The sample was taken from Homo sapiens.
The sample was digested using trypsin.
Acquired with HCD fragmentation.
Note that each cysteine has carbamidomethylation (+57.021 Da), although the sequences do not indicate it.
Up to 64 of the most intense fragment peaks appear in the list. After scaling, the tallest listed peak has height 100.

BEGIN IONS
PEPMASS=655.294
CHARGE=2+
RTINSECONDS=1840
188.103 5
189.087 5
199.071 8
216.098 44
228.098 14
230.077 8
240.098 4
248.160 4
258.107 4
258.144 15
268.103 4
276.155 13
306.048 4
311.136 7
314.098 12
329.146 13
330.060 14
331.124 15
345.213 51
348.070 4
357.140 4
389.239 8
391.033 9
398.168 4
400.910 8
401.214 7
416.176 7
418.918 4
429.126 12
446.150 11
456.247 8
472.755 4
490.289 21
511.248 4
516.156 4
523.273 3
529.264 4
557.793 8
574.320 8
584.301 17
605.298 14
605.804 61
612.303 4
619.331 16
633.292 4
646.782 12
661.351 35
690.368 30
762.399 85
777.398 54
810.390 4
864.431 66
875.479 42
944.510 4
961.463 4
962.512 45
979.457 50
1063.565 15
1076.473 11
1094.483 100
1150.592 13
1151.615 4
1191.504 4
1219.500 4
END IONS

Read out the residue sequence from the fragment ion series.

The precursor is at m/z 655.294, its charge is 2+, and its neutral mass is 1308.573 Da.

Beginning at water plus a proton (19.018), read the y ions from the C-terminus:
y2 276.155: +257.137 = a gap that could be E + K, or R + T
y3 389.239: +113.084 = L/I
y4 490.289: +101.050 = T
y5 619.331: +129.042 = E
y6 690.368: +71.037 = A
y7 777.398: +87.030 = S
y8 864.431: +87.033 = S
y9 979.457: +115.026 = D
y10 1094.483: +115.026 = D
Last y ion to whole peptide (MH+): 215.10 = a gap that could be N + T, or Q + S

b series, read from the N-terminus, beginning at a proton (1.007):
b2 216.098: +215.091 = a gap that could be N + T, or Q + S
b3 331.124: +115.026 = D
b4 446.150: +115.026 = D

From these steps alone: [gap 215.091]DDSSAETL[gap 257.137]. L stands for leucine or isoleucine, which have the same mass.

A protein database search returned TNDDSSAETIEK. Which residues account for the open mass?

TN accounts for the 215.091 gap (calc. 215.091).
EK accounts for the 257.137 gap (calc. 257.138).
The peptide's calculated mass is 1308.568 Da.

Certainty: 99%
Fragment ions: 188.103 a_2, 199.071 b_2-NH3, 216.098 b_2, 230.077 internal-ND, 258.144 y_2-H2O, 276.155 y_2, 314.098 b_3-NH3, 331.124 b_3, 389.239 y_3, 429.126 b_4-NH3, 446.150 b_4, 490.289 y_4, 516.156 b_5-NH3, 619.331 y_5, 646.782 prec-NH3(2+), 690.368 y_6, 777.398 y_7, 864.431 y_8, 979.457 y_9, 1076.473 y_10-H2O, 1094.483 y_10, 1191.504 y_11-NH3